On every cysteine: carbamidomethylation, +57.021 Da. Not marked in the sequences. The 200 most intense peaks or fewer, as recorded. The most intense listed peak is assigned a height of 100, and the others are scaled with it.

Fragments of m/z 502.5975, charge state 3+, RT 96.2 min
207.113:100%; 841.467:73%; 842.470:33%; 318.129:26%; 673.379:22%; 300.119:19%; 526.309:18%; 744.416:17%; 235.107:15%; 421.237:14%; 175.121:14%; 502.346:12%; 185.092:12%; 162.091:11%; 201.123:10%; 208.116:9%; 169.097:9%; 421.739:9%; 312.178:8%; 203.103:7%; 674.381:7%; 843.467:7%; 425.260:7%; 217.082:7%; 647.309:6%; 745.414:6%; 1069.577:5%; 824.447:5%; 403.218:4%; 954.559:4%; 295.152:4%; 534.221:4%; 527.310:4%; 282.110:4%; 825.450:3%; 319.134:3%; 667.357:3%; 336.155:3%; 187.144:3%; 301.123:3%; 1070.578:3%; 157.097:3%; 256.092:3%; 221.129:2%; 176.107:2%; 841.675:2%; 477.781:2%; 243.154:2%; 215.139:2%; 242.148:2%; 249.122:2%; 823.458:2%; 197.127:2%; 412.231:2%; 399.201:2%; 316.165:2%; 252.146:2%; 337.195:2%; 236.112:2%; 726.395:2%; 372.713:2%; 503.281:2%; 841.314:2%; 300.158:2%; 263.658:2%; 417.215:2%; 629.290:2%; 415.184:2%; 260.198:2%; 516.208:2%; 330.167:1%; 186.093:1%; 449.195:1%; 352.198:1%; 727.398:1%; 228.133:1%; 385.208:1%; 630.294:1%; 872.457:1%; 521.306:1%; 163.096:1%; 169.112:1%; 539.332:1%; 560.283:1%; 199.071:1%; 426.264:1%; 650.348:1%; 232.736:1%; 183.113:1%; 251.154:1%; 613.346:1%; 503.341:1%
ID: SFTTDIPAFTLHR
Certainty: 99%
Other candidates: none close
PTMs: none
Chemical formula: C69H104N18O20
Monoisotopic mass: 1504.7674 Da
Error: +2.2 ppm
Cleavages seen: 11 of 12
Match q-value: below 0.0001
From protein: N-Formylglutamate amidohydrolase (hutG1, Q1LJF3)
Organism: Cupriavidus metallidurans
Annotated peaks: internal PA = 169.10 | y1 = 175.12 | internal TT-H2O = 185.09 | internal TT-H2O isotope = 186.09 | internal TL-CO = 187.14 | internal TL-H2O = 197.13 | internal TD-H2O = 199.07 | internal TT = 203.10 | a2 = 207.11 | a2 isotope = 208.12 | internal TL = 215.14 | internal TD = 217.08 | internal FT-CO = 221.13 | b2 = 235.11 | b2 isotope = 236.11 | internal FT = 249.12 | y4^2 = 263.66 | y2-NH3 = 295.15 | internal TTD-H2O = 300.12 | internal TTD-H2O isotope = 301.12 | y2 = 312.18 | internal PAF = 316.17 | internal TTD = 318.13 | internal TTD isotope = 319.13 | internal TDI = 330.17 | b3 = 336.16 | y5^2 = 337.20 | internal TLH = 352.20 | y6^2 = 372.71 | y7-H2O^2 = 412.23 | internal PAFT = 417.22 | y7^2 = 421.24 | y7^2 isotope = 421.74 | y3 = 425.26 | y3 isotope = 426.26 | y8^2 = 477.78 | y4 = 526.31 | y4 isotope = 527.31 | b5-H2O = 534.22 | b6-H2O = 647.31 | internal PAFTLH = 667.36 | y5 = 673.38 | y5 isotope = 674.38 | y6 = 744.42 | y6 isotope = 745.41 | y7-H2O = 823.46 | y7-NH3 = 824.45 | y7-NH3 isotope = 825.45 | y7 = 841.47 | y7 isotope = 842.47 | y7 2nd isotope = 843.47 | y8 = 954.56 | y9 = 1069.58 | y9 isotope = 1070.58

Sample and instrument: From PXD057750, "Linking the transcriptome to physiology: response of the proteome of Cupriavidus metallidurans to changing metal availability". Biological source: Cupriavidus metallidurans CH34. Recorded for this sample: medium: Tris-buffered mineral salt medium with sodium gluconate. The proteins were cleaved with trypsin. Precursors were fragmented using HCD; instrument: Orbitrap Exploris 480.